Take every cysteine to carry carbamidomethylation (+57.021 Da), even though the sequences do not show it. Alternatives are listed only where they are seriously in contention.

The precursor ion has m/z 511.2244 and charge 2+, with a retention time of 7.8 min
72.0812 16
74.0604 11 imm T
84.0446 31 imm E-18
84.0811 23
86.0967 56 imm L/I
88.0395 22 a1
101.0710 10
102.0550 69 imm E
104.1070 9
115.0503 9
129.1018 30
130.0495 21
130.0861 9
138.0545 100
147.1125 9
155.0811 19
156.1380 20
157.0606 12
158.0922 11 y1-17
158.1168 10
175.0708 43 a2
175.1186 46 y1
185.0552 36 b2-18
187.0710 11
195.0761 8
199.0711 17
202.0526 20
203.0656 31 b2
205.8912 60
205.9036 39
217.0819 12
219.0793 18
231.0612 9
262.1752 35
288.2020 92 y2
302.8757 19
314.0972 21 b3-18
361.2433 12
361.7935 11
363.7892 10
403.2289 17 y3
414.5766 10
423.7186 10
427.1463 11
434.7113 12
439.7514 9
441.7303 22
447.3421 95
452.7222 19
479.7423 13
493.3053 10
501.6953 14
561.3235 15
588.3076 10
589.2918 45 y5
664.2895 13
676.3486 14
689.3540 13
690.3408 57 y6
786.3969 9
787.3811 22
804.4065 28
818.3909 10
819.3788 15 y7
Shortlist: {"DSETGEN(deam)IR": 0.99}
PTMs: deamidation on N7
Precursor error: -1.7 ppm
Bond coverage: 6 of 8
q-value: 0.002
Protein: Stress-70 protein, mitochondrial (Hspa9, P38647)
Protein positions: 626-634
Species: Mus musculus
Precursor neutral mass: 1020.434 Da
Order taken from the database: D1-S2, G5-E6

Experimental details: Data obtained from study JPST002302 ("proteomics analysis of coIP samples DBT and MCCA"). The sample comes from Mus musculus. The sample: genotype: wild type; treatment: IgG control pull-down. Digested with trypsin. Measured on Q Exactive (HCD).